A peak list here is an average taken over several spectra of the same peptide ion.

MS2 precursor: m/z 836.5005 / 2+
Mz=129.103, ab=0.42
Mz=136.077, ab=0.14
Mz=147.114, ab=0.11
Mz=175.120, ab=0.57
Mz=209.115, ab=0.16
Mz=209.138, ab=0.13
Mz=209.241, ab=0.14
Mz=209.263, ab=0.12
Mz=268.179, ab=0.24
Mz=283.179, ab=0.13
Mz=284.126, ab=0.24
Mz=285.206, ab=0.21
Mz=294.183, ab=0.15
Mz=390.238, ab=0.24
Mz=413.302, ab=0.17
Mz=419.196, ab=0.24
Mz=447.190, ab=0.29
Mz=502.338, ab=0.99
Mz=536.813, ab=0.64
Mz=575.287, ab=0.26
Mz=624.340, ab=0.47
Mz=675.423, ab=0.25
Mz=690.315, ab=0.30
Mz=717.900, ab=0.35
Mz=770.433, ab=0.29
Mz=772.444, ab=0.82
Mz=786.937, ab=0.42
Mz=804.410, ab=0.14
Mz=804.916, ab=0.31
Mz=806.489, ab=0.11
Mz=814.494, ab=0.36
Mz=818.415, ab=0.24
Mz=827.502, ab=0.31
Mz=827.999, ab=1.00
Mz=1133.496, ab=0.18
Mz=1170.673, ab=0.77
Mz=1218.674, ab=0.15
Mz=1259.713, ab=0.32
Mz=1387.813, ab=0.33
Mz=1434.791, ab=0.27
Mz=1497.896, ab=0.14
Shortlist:
  KRKPTMLVTDLTLR | 90%
Calculated monoisotopic mass: 1670.9865 Da
Share of listed intensity explained: 38%
Backbone bonds with an ion: 4 of 13
Matched peaks:
m/z 175.120: y1 +R
m/z 502.338: y4 +LTL
m/z 1259.713: y11
m/z 1387.813: y12 +K
m/z 285.206: b2 +KR
m/z 413.302: b3 +K
m/z 1170.673: b10
m/z 1497.896: b13 +LTL
m/z 268.179: b2-NH3
m/z 827.502: prec-H2O++
m/z 827.999: prec-NH3++

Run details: The sample was sourced from Escherichia coli. These are HCD spectra.